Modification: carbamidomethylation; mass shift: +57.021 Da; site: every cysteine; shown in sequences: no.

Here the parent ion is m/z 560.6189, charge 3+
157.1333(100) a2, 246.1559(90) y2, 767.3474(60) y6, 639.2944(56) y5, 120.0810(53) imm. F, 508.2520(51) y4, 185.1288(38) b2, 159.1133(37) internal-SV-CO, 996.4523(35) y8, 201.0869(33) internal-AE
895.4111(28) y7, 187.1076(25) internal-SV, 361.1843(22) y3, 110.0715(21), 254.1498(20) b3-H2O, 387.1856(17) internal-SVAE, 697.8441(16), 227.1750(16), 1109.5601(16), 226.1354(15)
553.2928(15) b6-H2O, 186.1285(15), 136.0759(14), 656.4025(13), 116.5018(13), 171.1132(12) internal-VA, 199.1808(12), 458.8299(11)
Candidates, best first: {"ALSVAELTQQMFDAR": 0.99}
Modified residues: none
Elemental formula: C72H118N20O24S
Calculated monoisotopic mass: 1678.8349 Da
Precursor error: +0.0 ppm
Protein's organism: Homo sapiens
Measured neutral mass: 1678.835 Da

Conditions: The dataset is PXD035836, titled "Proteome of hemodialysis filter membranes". The sample is from Homo sapiens. Sample conditions: material: hemodialysis membrane eluate; clinical group: end stage renal disease; treatment: hemodialysis; extract: chaotropic buffer elution; time: day 9; method: Orbitrap Exploris 480 with FAIMS. Proteolysis was carried out with trypsin. Ions fragmented via HCD.